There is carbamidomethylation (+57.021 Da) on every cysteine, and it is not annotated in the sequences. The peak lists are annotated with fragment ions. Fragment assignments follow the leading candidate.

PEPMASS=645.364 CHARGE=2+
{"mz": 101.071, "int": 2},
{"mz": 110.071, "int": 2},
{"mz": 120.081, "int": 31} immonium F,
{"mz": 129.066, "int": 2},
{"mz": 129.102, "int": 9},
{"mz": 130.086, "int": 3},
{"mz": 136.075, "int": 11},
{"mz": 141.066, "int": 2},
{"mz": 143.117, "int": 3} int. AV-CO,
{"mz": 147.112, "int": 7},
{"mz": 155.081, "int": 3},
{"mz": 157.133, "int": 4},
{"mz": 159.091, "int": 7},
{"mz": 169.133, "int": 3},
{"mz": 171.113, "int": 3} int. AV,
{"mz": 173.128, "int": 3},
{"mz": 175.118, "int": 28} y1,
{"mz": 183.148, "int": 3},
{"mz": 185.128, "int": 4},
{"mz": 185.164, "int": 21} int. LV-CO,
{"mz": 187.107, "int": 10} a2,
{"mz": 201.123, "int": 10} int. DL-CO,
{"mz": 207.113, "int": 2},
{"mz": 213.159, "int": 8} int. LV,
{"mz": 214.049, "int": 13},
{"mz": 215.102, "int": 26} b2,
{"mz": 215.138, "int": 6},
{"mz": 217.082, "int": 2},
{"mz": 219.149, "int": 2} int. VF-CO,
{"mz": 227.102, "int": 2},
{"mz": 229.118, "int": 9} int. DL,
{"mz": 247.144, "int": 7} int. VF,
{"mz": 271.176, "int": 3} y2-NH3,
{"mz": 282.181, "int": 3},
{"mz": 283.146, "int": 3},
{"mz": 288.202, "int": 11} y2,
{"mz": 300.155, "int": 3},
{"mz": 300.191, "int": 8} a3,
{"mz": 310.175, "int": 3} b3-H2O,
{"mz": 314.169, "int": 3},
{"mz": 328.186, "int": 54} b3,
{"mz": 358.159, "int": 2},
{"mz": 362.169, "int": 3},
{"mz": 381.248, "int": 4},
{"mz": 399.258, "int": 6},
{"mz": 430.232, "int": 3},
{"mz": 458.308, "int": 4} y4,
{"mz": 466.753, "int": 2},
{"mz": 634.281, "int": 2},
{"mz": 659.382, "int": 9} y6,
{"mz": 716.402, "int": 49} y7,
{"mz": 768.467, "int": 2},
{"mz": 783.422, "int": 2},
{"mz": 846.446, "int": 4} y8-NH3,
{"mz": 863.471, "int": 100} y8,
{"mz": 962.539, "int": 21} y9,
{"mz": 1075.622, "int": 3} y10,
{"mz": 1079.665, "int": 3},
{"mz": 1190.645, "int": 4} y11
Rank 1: VDLVFGSNAVLR
Estimated probability: 99%
Elemental formula: C58H96N16O17
Calculated monoisotopic mass: 1288.7139 Da
Share of listed intensity explained: 77%
Cleavages seen: 9 of 11
Residues the ladder does not order: S7-N8, A9-V10

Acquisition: Protein cleavage by trypsin. The experiment used Q Exactive HF as its mass spectrometer.